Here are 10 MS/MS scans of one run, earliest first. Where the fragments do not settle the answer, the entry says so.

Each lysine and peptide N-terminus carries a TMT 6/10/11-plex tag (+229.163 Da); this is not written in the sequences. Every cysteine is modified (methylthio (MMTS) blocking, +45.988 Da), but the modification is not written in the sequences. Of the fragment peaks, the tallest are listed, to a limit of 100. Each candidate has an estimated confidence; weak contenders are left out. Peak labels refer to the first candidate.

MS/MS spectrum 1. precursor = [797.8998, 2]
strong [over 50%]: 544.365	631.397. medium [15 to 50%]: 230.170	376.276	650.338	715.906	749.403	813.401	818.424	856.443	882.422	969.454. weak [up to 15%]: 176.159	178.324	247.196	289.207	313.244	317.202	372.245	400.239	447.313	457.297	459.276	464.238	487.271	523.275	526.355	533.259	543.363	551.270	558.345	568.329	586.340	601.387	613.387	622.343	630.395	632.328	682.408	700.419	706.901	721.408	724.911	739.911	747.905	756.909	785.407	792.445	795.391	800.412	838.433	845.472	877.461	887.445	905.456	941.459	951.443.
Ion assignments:
230.170: tag ion
289.207: a1+
317.202: b1+
376.276: y1+
400.239: b2-CH4SO+
447.313: y2+
464.238: b2+
487.271: b3-CH4SO+
523.275: a3+
526.355: y3-H2O+
533.259: b3-H2O+
544.365: y3+
551.270: b3+
586.340: b4-CH4SO+
613.387: y4-H2O+
622.343: a4+
631.397: y4+
632.328: b4-H2O+
650.338: b4+
749.403: b5-CH4SO+
785.407: a5+
795.391: b5-H2O+
813.401: b5+
Best hit: SM[Oxidation]SVYCSPAK at M+2 (confidence 0.99)
Intensity explained: 64% | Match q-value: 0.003 | Source protein: Sarcoplasmic/endoplasmic reticulum calcium ATPase 1 (Atp2a1, Q8R429) | Precursor neutral mass: 1593.785 Da (M+2 peak) | Stretches of unproven order: none

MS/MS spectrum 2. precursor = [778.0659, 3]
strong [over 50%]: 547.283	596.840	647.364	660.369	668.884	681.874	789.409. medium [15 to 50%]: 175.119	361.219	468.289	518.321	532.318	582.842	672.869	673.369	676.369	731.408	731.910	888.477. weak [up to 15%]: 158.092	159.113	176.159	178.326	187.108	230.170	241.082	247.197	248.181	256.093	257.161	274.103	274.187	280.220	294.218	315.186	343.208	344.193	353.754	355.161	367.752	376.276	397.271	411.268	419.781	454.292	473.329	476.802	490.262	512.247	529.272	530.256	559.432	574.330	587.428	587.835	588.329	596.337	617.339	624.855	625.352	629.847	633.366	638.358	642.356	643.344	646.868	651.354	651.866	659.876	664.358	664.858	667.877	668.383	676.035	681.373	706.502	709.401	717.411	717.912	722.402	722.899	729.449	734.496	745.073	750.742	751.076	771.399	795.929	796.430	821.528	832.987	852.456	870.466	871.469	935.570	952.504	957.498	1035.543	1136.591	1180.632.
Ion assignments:
158.092: y1-NH3+
159.113: internal SV-CO
175.119: y1+
187.108: internal SV
230.170: tag ion
256.093: internal GES-H2O
257.161: y2-NH3+
274.103: internal GES
274.187: y2+
294.218: b1++
343.208: y3-H2O+
344.193: y3-NH3+
361.219: y3+
367.752: b2++
411.268: b3++
468.289: b4++
490.262: y4+
529.272: y5-H2O+
530.256: y5-NH3+
532.318: b5++
547.283: y5+
559.432: a1+
587.428: b1+
587.835: b6-H2O++
588.329: b6-NH3++
596.840: b6++
638.358: b7-H2O++
642.356: y6-H2O+
643.344: y6-NH3+
647.364: b7++
660.369: y6+
706.502: a2+
734.496: b2+
771.399: b9++
789.409: y7+
821.528: b3+
870.466: y8-H2O+
871.469: y8-H2O+ 13C
888.477: y8+
935.570: b4+
Best hit: KFSNQETCVEIGESVR at M+2 (confidence 0.99)
Intensity explained: 56% | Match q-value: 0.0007 | Precursor neutral mass: 2331.176 Da (M+2 peak) | Stretches of unproven order: none

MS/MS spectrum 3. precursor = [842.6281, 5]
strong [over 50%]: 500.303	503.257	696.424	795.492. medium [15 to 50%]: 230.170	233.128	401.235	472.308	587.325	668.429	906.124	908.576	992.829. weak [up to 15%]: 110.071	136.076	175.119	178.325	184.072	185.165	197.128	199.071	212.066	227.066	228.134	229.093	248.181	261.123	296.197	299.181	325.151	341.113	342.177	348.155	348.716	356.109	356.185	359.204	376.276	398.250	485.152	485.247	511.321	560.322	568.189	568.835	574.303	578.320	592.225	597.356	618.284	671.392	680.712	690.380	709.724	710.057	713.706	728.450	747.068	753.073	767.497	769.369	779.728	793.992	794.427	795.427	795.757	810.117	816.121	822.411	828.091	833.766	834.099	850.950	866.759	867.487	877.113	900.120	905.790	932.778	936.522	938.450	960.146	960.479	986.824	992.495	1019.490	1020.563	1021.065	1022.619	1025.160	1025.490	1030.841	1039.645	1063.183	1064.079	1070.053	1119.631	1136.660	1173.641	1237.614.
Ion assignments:
136.076: imm. Y
175.119: y1+
197.128: internal VP
228.134: internal LN
229.093: internal NN
230.170: tag ion
233.128: internal PY-CO
261.123: internal PY
296.197: internal VPV
342.177: y3-NH3+
348.155: internal PYS
359.204: y3+
401.235: b2+
472.308: a3+
485.247: y5-H2O+
500.303: b3+
503.257: y5+
578.320: y9-H2O++
587.325: y9++
597.356: b4+
618.284: y6+
668.429: a5+
671.392: internal PTKN[Deamidated]
696.424: b5+
767.497: a6+
795.492: b6+
908.576: b7+
936.522: y14-H2O++
1020.563: y16-H2O++
1021.065: y16-NH3++
1022.619: b8+
1064.079: y17-H3PO4++
1119.631: b9-NH3+
1136.660: b9+
1173.641: y9+
Best hit: GNVPVVLNNPYSENEQS[Phospho]PASGKQSPTKN[Deamidated]GSPSR at M+1 (confidence 0.90)
Intensity explained: 60% | Source protein: Nitric oxide synthase 1 (Nos1, Q9Z0J4) | Precursor neutral mass: 4208.104 Da (M+1 peak) | Stretches of unproven order: G1-N2, P10-S24, P25-K27, G29-S30, P31-S32

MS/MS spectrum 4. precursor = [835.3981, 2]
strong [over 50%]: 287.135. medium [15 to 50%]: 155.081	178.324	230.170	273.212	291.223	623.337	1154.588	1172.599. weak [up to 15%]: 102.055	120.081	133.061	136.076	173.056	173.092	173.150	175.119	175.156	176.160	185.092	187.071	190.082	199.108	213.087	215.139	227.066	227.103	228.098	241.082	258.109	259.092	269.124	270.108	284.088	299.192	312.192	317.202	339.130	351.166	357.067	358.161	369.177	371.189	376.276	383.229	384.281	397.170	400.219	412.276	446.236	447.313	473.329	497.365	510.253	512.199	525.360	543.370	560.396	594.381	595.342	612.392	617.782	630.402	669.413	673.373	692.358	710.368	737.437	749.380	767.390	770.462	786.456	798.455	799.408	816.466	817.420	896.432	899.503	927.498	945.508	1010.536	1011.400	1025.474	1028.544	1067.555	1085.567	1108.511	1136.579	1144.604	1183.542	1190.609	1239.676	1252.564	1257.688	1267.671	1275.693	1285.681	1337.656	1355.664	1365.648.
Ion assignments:
102.055: imm. E
133.061: y1+
155.081: internal PG
173.056: y2-NH3+
187.071: internal GE
190.082: y2+
230.170: tag ion
241.082: internal EE-H2O
259.092: internal EE
269.124: y3-H2O+
270.108: y3-NH3+
287.135: y3+
369.177: a1+
397.170: b1+
400.219: y4+
412.276: b2-H3PO4+
510.253: b2+
525.360: b3-H3PO4+
595.342: a3+
612.392: b4-H3PO4+
623.337: b3+
669.413: b5-H3PO4+
692.358: b4-H2O+
710.368: b4+
749.380: b5-H2O+
767.390: b5+
798.455: b6-H3PO4+
896.432: b6+
927.498: b7-H3PO4+
1025.474: b7+
1028.544: b8-H3PO4+
1085.567: b9-H3PO4+
1108.511: b8-H2O+
1172.599: b10-H3PO4+
1183.542: b9+
1252.564: b10-H2O+
1285.681: b11-H3PO4+
1365.648: b11-H2O+
Best hit: S[Phospho]LLSGEETGSLPGN (confidence 0.99)
Intensity explained: 57% | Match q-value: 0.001 | Source protein: Myomesin-1 (Myom1, Q62234) | Precursor neutral mass: 1668.782 Da | Stretches of unproven order: T8-G9

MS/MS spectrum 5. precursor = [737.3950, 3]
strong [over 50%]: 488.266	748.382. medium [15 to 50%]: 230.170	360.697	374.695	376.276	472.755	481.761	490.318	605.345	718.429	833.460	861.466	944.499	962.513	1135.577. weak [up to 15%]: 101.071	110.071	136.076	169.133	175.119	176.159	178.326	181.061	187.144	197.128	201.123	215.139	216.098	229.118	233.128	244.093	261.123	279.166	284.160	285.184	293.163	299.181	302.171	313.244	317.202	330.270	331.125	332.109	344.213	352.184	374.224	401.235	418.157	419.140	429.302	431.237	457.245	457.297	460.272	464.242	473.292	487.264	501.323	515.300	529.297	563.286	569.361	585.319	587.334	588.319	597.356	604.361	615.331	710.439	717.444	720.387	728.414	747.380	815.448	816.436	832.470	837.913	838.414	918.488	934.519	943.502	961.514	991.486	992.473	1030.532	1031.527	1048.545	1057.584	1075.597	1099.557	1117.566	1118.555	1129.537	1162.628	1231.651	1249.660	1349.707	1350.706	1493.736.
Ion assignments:
101.071: imm. Q
136.076: imm. Y
187.144: internal IT-CO
197.128: internal IT-H2O
201.123: internal LS
215.139: internal IT
216.098: internal SQ
229.118: internal DI
230.170: tag ion
233.128: internal PY-CO
244.093: internal QD
261.123: internal PY
284.160: internal TLS-H2O
302.171: internal TLS
317.202: b1+
331.125: internal SQD
374.224: b2+
376.276: y1+
418.157: internal SSQD
460.272: a3+
473.292: y2-NH3+
488.266: b3+
490.318: y2+
585.319: b4+
587.334: y3-H2O+
588.319: y3-NH3+
605.345: y3+
718.429: y4+
720.387: a5+
748.382: b5+
815.448: y5-H2O+
816.436: y5-NH3+
833.460: y5+
861.466: b6+
934.519: a7+
943.502: y6-H2O+
944.499: b7-H2O+
961.514: y6+
962.513: b7+
1030.532: y7-H2O+
1031.527: y7-NH3+
1048.545: y7+
1057.584: b8-H2O+
1075.597: b8+
1117.566: y8-H2O+
1118.555: y8-NH3+
1135.577: y8+
1162.628: b9+
1231.651: b10-H2O+
1249.660: b10+
1349.707: y10+
1350.706: y10+ 13C
Best hit: SGNPYITLSSQDIN[Deamidated]NK (confidence 0.98)
Intensity explained: 72% | Source protein: Alpha-actinin-3 (Actn3, O88990) | Precursor neutral mass: 2209.163 Da | Stretches of unproven order: none

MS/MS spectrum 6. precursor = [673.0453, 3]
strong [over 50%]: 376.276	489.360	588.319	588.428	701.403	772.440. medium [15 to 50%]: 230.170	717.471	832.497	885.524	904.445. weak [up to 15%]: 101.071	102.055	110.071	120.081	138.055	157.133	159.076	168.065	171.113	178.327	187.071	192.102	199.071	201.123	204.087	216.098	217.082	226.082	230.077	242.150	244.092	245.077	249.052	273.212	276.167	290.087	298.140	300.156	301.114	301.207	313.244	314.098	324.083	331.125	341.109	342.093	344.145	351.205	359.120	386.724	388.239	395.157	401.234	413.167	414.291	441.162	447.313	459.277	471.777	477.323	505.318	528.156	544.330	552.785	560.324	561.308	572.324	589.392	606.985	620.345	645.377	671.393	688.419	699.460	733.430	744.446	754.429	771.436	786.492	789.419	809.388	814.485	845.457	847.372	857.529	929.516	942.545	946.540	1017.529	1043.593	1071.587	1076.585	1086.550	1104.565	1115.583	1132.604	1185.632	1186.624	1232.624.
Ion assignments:
102.055: imm. E
159.076: internal SA
171.113: internal LG
187.071: internal GE
216.098: internal EN-CO
217.082: internal N[Deamidated]E-CO
226.082: internal EN-H2O
230.077: internal NN[Deamidated]
230.170: tag ion
242.150: internal ALG
244.092: internal EN
245.077: internal N[Deamidated]E
273.212: a1+
300.156: internal LGE
301.114: internal GEN
301.207: b1+
341.109: internal ENN[Deamidated]-H2O
344.145: internal N[Deamidated]EV
359.120: internal ENN[Deamidated]
376.276: y1+
388.239: b2+
459.277: b3+
489.360: y2+
560.324: a4+
588.319: b4+
588.428: y3+
699.460: y4-H2O+
701.403: b5+
717.471: y4+
744.446: a6+
754.429: b6-H2O+
772.440: b6+
814.485: y5-H2O+
832.497: y5+
857.529: a7+
885.524: b7+
929.516: y6-NH3+
942.545: b8+
946.540: y6+
1043.593: a9+
1071.587: b9+
1115.583: y8-NH3+
1132.604: y8+
1185.632: b10+
Best hit: ASAELALGENN[Deamidated]EVLK (confidence 0.98)
Intensity explained: 76% | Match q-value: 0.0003 | Source protein: Aspartate aminotransferase, mitochondrial (Got2, P05202) | Precursor neutral mass: 2016.114 Da | Stretches of unproven order: none

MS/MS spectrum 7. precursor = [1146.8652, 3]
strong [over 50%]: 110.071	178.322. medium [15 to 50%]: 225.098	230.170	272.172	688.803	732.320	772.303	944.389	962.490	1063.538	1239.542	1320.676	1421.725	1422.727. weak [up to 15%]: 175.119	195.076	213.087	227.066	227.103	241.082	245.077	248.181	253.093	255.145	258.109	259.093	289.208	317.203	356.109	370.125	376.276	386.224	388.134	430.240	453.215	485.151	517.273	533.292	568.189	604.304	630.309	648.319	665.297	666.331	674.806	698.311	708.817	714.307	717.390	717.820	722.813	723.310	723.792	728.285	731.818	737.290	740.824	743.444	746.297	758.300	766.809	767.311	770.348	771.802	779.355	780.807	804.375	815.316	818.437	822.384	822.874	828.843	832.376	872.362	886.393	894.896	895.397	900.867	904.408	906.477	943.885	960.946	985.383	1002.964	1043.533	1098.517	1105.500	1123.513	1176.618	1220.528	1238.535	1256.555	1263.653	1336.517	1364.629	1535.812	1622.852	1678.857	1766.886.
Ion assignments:
110.071: imm. H
175.119: y1+
230.170: tag ion
255.145: y2-NH3+
272.172: y2+
289.208: a1+
317.203: b1+
386.224: b2-H3PO4+
430.240: y4+
517.273: y5+
533.292: b3-H3PO4+
604.304: y6+
648.319: b4-H3PO4+
717.390: y7+
728.285: b4-H2O+
746.297: b4+
771.802: b12-NH3++
772.303: b12-NH3++ 13C
815.316: b5-H2O+
818.437: y8+
822.384: b6-H3PO4+
943.885: b16-NH3++
944.389: b16-NH3++ 13C
962.490: y10+
1043.533: y22-NH3++
1063.538: y11+
1123.513: b9-H3PO4+
1176.618: y12+
1263.653: y13+
1320.676: y14+
1421.725: y15+
1422.727: y15+ 13C
1678.857: y18+
Best hit: SS[Phospho]FDSSTAENHSLSGSLTGSLTGSTLSSASPR at M+1 (confidence 0.90); else SSFDSSTAEN[Deamidated]HS[Phospho]LSGSLTGSLTGSTLSSASPR (confidence 0.05)
Intensity explained: 41% | Source protein: 5'-AMP-activated protein kinase catalytic subunit alpha-2 (Prkaa2, Q8BRK8) | Precursor neutral mass: 3437.574 Da (M+1 peak) | Stretches of unproven order: S2-D4, S5-S14, G15-L17, G23-S24, A29-S30

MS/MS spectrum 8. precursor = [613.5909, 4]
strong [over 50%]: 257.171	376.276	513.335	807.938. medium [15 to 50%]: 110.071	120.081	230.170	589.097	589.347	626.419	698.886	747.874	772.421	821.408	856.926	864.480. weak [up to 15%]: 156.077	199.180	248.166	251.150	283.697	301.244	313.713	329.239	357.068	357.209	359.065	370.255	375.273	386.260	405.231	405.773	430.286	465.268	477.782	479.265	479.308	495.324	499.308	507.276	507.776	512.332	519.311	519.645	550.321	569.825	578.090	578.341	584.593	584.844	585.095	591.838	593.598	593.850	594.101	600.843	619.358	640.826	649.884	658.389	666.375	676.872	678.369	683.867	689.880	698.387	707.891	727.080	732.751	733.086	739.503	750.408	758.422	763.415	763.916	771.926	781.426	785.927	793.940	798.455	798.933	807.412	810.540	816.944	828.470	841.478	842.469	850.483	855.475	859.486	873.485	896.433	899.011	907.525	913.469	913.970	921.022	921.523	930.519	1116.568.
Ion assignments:
110.071: imm. H
120.081: imm. F
230.170: tag ion
251.150: internal IH
257.171: y2++
301.244: a1+
313.713: y3++
329.239: b1+
370.255: y4++
376.276: y1+
405.773: y5++
430.286: b2+
477.782: b7-H3PO4++
479.308: y6++
495.324: y2-H2O+
499.308: b3-H3PO4+
513.335: y2+
519.311: y11+++
519.645: y11+++ 13C
589.097: prec-H3PO4++++
589.347: prec-H3PO4++++ 13C
591.838: b9-H3PO4++
626.419: y3+
640.826: b9++
698.886: b11-H3PO4++
739.503: y4+
747.874: b11++
772.421: b12-H3PO4++
798.455: b6-H3PO4+
807.938: b13-H3PO4++
810.540: y5+
821.408: b12++
856.926: b13++
864.480: b14-H3PO4++
896.433: b6+
913.469: b14++
913.970: b14++ 13C
921.022: b15-H3PO4++
921.523: b15-H3PO4++ 13C
Best hit: VTS[Phospho]IADRLN[Deamidated]VDFALIHK (confidence 0.90)
Intensity explained: 77% | Precursor neutral mass: 2450.334 Da | Stretches of unproven order: S3-D6, R7-N9, V10-D11

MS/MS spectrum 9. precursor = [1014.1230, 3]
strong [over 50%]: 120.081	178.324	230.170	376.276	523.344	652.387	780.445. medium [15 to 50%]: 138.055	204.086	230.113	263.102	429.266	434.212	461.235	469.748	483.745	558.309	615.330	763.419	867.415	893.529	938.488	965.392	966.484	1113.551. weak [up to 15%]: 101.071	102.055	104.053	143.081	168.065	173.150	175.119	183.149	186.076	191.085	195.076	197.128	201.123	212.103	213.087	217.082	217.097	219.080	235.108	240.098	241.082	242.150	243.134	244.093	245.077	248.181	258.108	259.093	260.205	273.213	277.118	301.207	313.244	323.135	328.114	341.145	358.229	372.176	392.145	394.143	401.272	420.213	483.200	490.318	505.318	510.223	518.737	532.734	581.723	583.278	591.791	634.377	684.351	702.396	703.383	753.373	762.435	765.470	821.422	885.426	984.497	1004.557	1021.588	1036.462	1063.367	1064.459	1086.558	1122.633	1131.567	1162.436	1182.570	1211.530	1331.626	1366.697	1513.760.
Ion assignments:
101.071: imm. Q
102.055: imm. E
104.053: imm. M
120.081: imm. F
191.085: internal SM-CO
212.103: internal TQ-H2O
217.082: internal DQ[Deamidated]-CO
217.097: internal FS-H2O
219.080: internal SM
230.113: internal TQ
230.170: tag ion
235.108: internal FS
240.098: internal QE-H2O
242.150: internal QI
245.077: internal DQ[Deamidated]
258.108: internal QE
263.102: internal FD
273.213: a1+
277.118: internal EF
301.207: b1+
358.229: b2+
376.276: y1+
392.145: internal FDQ[Deamidated]
394.143: internal MFD
401.272: a3+
429.266: b3+
523.344: y2+
558.309: b4+
615.330: b5+
634.377: y3-H2O+
652.387: y3+
684.351: b6-H3PO4+
762.435: y4-H2O+
763.419: y4-NH3+
780.445: y4+
893.529: y5+
965.392: b8-H3PO4+
1004.557: y6-NH3+
1021.588: y6+
1063.367: b8+
1064.459: b9-H3PO4+
1122.633: y7+
1162.436: b9+
1211.530: b10-H3PO4+
1366.697: y9+
1513.760: y10+
Best hit: AGAEGS[Phospho]S[Phospho]NVFSMFDQ[Deamidated]TQIQEFK (confidence 0.50); else AGAEGS[Phospho]S[Phospho]NVFSMFDQTQIQEFK at M+1 (confidence 0.40)
A deamidated peptide is hard to tell from a heavier isotope of the unmodified one.
Source protein: Myosin regulatory light chain 11 (Myl11, P97457) | Precursor neutral mass: 3039.347 Da

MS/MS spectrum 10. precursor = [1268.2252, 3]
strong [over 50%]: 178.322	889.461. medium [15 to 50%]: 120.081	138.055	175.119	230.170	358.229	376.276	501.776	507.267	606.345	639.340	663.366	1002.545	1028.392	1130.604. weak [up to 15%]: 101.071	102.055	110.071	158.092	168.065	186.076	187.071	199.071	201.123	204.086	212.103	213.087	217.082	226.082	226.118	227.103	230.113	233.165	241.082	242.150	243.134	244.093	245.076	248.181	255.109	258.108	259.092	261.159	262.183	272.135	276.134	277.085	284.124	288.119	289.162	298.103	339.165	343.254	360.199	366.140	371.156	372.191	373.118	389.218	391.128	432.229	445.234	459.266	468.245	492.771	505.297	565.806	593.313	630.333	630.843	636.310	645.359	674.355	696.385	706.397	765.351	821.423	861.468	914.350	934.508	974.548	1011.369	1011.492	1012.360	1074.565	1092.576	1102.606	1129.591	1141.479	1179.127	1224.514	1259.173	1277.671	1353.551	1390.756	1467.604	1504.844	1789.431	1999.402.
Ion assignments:
101.071: imm. Q
102.055: imm. E
120.081: imm. F
158.092: y1-NH3+
175.119: y1+
187.071: internal AD
199.071: internal SE-H2O
201.123: internal LS
217.082: internal SE
226.082: internal EN-H2O
227.103: internal PE
230.170: tag ion
233.165: internal FL-CO
241.082: internal EE-H2O
242.150: internal IQ
243.134: internal EI
244.093: internal EN
245.076: internal DE
259.092: internal EE
261.159: internal FL
272.135: y2-NH3+
276.134: internal QF
277.085: internal EM[Oxidation]
284.124: internal GPE
288.119: internal SEA
289.162: y2+
358.229: b1+
360.199: y3+
373.118: internal NEM[Oxidation]-H2O
389.218: internal IQF
391.128: internal NEM[Oxidation]
468.245: internal PEIQ
505.297: b2+
507.267: y4+
606.345: b3+
636.310: y5+
645.359: b4-H2O+
663.366: b4+
765.351: y6+
861.468: a6+
889.461: b6+
914.350: y7+
974.548: a7+
1002.545: b7+
1011.369: y8-NH3+
1028.392: y8+
1102.606: a8+
1130.604: b8+
1141.479: y9+
1224.514: y10-CH4SO+
1277.671: b9+
1353.551: y11-CH4SO+
1390.756: b10+
1467.604: y12-CH4SO+
Best hit: QFTGPEIQFLLSCSEADENEM[Oxidation]INCEEFANR at M+1 (confidence 0.95)
Intensity explained: 65% | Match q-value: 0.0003 | Source protein: Ryanodine receptor 1 (Ryr1, E9PZQ0) | Precursor neutral mass: 3801.654 Da (M+1 peak) | Stretches of unproven order: P5-E6, L11-M21

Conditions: Sample from Mus musculus. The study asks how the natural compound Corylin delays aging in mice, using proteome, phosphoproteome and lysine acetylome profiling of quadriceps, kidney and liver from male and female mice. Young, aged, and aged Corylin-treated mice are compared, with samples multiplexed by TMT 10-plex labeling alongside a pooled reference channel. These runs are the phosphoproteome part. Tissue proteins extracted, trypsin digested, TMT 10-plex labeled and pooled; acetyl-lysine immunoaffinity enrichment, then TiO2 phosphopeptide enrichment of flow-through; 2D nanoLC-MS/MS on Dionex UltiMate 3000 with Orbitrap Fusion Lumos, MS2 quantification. Experimental condition: strain: C57BL/6J; material: quadriceps muscle; extract: TiO2 phosphopeptide enrichment (acetyl-lysine flow-through); sex: male; mixed groups: young, aged, aged + Corylin, pooled reference. Protease: trypsin. Instrument of acquisition: Orbitrap Fusion Lumos.